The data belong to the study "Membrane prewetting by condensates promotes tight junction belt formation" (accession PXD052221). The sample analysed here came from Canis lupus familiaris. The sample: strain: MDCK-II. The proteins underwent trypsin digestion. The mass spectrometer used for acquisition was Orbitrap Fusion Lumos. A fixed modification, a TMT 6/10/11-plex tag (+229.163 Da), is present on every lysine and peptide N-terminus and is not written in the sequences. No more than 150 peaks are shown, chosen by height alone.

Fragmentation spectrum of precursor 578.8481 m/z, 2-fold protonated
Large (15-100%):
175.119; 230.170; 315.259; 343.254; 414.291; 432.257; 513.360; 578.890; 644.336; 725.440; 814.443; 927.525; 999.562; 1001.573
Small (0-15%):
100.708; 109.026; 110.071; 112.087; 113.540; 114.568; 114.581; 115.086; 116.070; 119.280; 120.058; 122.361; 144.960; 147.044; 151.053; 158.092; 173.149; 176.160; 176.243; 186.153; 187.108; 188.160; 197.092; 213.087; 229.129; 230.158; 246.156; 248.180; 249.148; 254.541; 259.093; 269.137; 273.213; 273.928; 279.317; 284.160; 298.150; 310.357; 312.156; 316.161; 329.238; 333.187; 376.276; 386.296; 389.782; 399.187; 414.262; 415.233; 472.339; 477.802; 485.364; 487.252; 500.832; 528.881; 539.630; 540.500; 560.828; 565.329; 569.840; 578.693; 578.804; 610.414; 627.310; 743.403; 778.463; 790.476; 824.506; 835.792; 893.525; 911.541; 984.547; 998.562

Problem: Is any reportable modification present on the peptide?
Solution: No modification to report.

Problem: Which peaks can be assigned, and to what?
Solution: 432.257 y4; 230.170 whole tag; 725.440 b5; 513.360 b3; 414.291 b2; 175.119 y1; 814.443 y8; 343.254 b1; 644.336 y6; 315.259 a1; 485.364 a3; 743.403 y7; 213.087 internal PD; 627.310 y6-NH3; 316.161 y3-NH3; 911.541 b7; 229.129 y2-NH3; 246.156 y2; 158.092 y1-NH3; 386.296 a2; 824.506 b6; 187.108 internal VS; 893.525 b7-H2O; 312.156 internal VPD; 399.187 internal PDVS; 415.233 y4-NH3; 333.187 y3; 569.840 parent-H2O^2; 610.414 b4; 112.087 imm R-NH3

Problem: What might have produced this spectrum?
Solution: LAVPDVSAR
ID confidence: confident